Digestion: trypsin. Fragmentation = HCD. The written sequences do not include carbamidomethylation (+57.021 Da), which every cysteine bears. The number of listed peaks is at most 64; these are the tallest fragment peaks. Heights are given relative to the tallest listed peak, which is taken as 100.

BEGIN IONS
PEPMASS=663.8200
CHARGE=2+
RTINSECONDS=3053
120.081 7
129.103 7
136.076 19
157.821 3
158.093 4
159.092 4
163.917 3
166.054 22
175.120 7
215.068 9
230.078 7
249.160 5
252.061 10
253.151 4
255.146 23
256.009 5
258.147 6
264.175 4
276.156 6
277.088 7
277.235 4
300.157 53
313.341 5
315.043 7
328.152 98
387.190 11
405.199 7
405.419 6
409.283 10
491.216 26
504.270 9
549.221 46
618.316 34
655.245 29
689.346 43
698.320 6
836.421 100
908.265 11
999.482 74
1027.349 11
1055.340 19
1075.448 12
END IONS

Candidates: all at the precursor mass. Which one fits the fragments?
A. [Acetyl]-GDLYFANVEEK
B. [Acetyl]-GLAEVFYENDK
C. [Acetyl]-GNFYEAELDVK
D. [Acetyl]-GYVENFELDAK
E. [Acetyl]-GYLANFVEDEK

Selected: A, [Acetyl]-GDLYFANVEEK.

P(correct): 0.99
Fragment assignments:
120.081,imm F
129.103,y1-H2O
136.076,imm Y
215.068,b2
258.147,y2-H2O
276.156,y2
300.157,a3
328.152,b3
387.190,y3-H2O
405.199,y3
491.216,b4
504.270,y4
618.316,y5
689.346,y6
836.421,y7
999.482,y8